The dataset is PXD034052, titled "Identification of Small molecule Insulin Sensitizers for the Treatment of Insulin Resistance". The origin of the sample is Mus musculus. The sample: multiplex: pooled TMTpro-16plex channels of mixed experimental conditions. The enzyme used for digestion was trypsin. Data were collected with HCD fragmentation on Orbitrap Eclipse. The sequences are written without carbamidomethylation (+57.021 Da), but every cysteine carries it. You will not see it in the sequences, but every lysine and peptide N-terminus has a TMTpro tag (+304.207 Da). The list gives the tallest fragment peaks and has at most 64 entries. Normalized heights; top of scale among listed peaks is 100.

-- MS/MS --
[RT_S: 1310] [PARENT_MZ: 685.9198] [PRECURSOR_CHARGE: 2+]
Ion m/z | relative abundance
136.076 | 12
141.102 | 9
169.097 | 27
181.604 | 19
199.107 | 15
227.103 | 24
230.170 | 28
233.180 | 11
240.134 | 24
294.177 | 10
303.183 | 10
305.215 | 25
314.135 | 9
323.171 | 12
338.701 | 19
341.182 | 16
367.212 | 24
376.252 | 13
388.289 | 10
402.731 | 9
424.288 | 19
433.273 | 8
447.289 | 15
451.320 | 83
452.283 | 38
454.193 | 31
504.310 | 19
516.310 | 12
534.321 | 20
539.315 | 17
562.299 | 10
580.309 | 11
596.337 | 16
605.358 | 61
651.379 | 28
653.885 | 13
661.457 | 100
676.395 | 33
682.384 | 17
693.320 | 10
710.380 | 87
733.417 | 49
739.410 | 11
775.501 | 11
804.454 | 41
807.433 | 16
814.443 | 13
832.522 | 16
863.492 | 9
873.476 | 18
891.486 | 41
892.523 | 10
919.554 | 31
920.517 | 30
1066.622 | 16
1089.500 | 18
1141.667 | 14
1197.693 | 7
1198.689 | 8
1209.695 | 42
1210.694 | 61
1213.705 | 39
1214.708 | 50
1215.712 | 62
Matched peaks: 451.320 y1 | 661.457 y3 | 775.501 y4 | 832.522 y5 | 919.554 y6 | 452.283 b1 | 539.315 b2 | 596.337 b3 | 710.380 b4 | 807.433 b5 | 920.517 b6 | 424.288 a1 | 682.384 a4 | 892.523 a6 | 305.215 cleaved tag
Candidates:
  FSGNPIK - very high
Modified residues: only the fixed ones
Formula: C51[13C]14H105N11[15N]4O16
Error: +2.6 ppm
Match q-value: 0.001
Observed mass: 1369.825 Da
Peptide ends: one end was not made by the enzyme
Order not fixed by the main ion series: none